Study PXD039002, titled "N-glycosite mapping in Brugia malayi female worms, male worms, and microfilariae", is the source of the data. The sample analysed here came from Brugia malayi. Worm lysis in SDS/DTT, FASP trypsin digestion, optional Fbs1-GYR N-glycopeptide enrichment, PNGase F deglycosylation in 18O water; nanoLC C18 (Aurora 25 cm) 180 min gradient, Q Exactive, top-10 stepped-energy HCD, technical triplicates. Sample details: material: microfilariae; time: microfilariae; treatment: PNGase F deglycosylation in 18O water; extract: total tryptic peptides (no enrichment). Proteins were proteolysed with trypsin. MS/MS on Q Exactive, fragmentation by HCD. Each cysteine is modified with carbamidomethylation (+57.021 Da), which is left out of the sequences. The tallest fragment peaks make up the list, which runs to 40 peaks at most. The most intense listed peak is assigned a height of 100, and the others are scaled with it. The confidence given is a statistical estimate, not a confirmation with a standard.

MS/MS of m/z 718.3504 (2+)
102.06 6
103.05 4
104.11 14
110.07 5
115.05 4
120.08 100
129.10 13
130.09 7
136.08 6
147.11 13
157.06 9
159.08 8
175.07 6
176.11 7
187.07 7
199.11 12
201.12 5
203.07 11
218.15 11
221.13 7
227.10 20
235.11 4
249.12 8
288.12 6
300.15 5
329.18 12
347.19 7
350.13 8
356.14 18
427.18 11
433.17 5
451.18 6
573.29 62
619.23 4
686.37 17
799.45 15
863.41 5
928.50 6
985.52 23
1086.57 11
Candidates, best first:
1. SDFTGELLPEEAK: high, 99%
Precursor error: -1.1 ppm; Bonds covered: 10 of 12
Assigned peaks: y1 at 147.11, y2 at 218.15, y3 at 347.19, y5 at 573.29, y6 at 686.37, y7 at 799.45, y8 at 928.50, y9 at 985.52, y10 at 1086.57, b2 at 203.07, b3 at 350.13, b4 at 451.18, b8 at 863.41, y1-H2O at 129.10, y1-NH3 at 130.09, y2-NH3 at 201.12, y3-H2O at 329.18, b4-H2O at 433.17, b6-H2O at 619.23, a2 at 175.07, int. TG at 159.08, int. GE at 187.07, int. PE-CO at 199.11, int. FT-CO at 221.13, int. PE at 227.10, int. FT at 249.12, int. TGE at 288.12, int. GEL at 300.15, int. PEE at 356.14, int. PEEA at 427.18, Imm-E at 102.06, Imm-F at 120.08